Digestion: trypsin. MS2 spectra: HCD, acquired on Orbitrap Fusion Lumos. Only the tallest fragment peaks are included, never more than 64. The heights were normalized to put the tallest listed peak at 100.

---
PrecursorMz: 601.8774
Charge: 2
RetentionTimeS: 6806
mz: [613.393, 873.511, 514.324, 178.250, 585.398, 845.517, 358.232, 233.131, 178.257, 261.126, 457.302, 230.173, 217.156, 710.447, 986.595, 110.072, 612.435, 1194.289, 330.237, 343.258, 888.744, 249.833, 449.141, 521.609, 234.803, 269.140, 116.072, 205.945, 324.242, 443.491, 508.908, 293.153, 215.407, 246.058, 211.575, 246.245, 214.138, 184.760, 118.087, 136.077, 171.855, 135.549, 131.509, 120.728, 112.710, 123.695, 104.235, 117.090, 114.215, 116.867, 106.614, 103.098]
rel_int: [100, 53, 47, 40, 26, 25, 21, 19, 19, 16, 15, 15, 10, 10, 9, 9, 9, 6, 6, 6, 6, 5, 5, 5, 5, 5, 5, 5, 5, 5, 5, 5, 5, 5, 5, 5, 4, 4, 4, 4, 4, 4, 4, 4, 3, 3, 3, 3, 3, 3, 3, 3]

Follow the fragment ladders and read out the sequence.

The precursor appears at m/z 601.8774 with charge 2+; its neutral mass is 1201.740 Da.

y series, read from the C-terminus, beginning at water plus a proton (19.018):
y1 118.087: +99.069 = V
y2 217.156: +99.069 = V
y(n) 845.517: +628.361 = a gap, left open
Mass difference, last y ion to MH+: 357.23 = Q with the terminal +229.16

Stepping through the b ions from the N-terminus, beginning from a proton (1.007):
b1 358.232: +357.225 = Q with the terminal +229.16
b2 457.302: +99.070 = V
b3 514.324: +57.022 = G
b4 613.393: +99.069 = V
b5 710.447: +97.054 = P
b6 873.511: +163.064 = Y
b7 986.595: +113.084 = L/I
Interval from the last b ion to the full peptide (MH+ less H2O): 198.14 = possibly V + V

The peptide assignment is (+229.16)-QVGVPYIVV, for which the calculated mass is 1201.727 Da. Note that the steps do not separate L from I.

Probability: 0.99
Peak identities: 118.087 [y1], 217.156 [y2], 845.517 [y8], 358.232 [b1], 457.302 [b2], 514.324 [b3], 613.393 [b4], 710.447 [b5], 873.511 [b6], 986.595 [b7], 585.398 [a4], 233.131 [int PY-28], 261.126 [int PY], 136.077 [Y immonium], 230.173 [intact tag]